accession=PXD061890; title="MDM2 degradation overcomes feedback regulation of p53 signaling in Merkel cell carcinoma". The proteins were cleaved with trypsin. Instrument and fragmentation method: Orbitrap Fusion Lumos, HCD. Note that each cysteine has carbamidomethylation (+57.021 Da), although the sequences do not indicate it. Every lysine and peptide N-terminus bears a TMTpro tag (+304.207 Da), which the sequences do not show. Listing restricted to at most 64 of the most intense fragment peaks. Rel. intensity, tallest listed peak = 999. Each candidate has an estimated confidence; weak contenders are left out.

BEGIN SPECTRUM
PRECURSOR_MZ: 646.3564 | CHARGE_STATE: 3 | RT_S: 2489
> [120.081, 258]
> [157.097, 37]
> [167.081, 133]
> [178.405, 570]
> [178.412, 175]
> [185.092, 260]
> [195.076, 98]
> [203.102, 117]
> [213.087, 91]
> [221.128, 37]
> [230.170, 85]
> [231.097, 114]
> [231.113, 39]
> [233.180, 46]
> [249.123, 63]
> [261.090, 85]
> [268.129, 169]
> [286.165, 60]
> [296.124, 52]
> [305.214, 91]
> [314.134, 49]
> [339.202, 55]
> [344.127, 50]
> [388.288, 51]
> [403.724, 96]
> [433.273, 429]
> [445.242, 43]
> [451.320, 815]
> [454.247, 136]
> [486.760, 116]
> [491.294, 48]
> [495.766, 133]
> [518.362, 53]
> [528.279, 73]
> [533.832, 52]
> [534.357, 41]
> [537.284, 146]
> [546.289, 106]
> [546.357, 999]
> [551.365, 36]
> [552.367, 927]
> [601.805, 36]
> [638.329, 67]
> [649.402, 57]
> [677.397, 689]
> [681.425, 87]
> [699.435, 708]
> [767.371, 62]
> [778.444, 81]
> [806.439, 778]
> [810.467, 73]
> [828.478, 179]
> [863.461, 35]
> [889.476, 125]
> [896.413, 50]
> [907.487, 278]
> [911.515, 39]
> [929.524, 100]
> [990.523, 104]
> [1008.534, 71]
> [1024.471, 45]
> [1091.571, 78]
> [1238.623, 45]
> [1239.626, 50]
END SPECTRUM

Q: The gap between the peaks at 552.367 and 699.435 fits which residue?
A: The difference is 147.068, which corresponds to phenylalanine (F), residue mass 147.068.

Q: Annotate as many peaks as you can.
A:
| m/z | ion |
|---|---|
| 451.320 | y1+ +K |
| 552.367 | y2+ +T |
| 699.435 | y3+ +F |
| 828.478 | y4+ +E |
| 929.524 | y5+ +T |
| 433.273 | b1+ +Q |
| 546.357 | b2+ +L |
| 677.397 | b3+ +M |
| 806.439 | b4+ +E |
| 907.487 | b5+ +T |
| 1008.534 | b6+ +T |
| 1238.623 | b8+ +TE |
| 534.357 | y2-H2O+ |
| 681.425 | y3-H2O+ |
| 810.467 | y4-H2O+ |
| 911.515 | y5-H2O+ |
| 889.476 | b5-H2O+ |
| 990.523 | b6-H2O+ |
| 1091.571 | b7-H2O+ |
| 518.362 | a2+ |
| 649.402 | a3+ |
| 778.444 | a4+ |
| 185.092 | internal TT-H2O |
| 203.102 | internal TT |
| 213.087 | internal ET-H2O |
| 221.128 | internal FT-CO |
| 231.097 | internal ET |
| 231.113 | internal FT-H2O |
| 249.123 | internal FT |
| 261.090 | internal ME |
| 120.081 | F immonium |
| 305.214 | tag ion |
| 1239.626 | b8+ iso1 |

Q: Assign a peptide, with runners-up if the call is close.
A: QLMETTTEFTK
Certainty: 99%

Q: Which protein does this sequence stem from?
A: Coiled-coil domain-containing protein 90B, mitochondrial (CCDC90B, Q9GZT6), residues 187 to 197.

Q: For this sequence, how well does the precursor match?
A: theoretical_mz=646.3564; error=+0.1 ppm.

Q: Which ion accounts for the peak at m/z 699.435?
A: Assignment for m/z 699.435: y3+, i.e. the last 3 residues (FTK), charge 1+.